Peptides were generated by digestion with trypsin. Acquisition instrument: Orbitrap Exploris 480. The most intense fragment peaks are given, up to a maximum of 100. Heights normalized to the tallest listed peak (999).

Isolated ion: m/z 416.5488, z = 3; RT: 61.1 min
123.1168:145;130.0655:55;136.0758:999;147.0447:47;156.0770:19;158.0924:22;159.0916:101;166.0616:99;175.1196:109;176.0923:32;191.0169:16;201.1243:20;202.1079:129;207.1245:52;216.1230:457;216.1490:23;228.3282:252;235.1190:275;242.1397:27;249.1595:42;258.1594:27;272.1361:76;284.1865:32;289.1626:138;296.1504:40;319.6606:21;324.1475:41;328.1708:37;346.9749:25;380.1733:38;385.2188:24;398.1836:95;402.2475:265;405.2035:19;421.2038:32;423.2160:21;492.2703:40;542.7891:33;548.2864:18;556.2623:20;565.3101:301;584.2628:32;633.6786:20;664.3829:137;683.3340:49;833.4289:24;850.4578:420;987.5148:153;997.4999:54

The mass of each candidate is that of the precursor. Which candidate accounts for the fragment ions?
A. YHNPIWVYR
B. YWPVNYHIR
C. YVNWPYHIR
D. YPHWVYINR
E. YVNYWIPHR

D, peptide YPHWVYINR.

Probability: 99%
Fragment assignments: {"136.0758": "imm(Y)", "158.0924": "y1-17", "159.0916": "imm(W)", "175.1196": "y1", "207.1245": "internal-PH-28", "235.1190": "internal-PH", "272.1361": "y2-17", "289.1626": "y2", "296.1504": "internal-HW-28", "324.1475": "internal-HW", "380.1733": "b3-18", "385.2188": "y3-17", "398.1836": "b3", "402.2475": "y3", "423.2160": "internal-HWV", "542.7891": "y8^2", "548.2864": "y4-17", "565.3101": "y4", "584.2628": "b4", "664.3829": "y5", "683.3340": "b5", "833.4289": "y6-17", "850.4578": "y6", "987.5148": "y7"}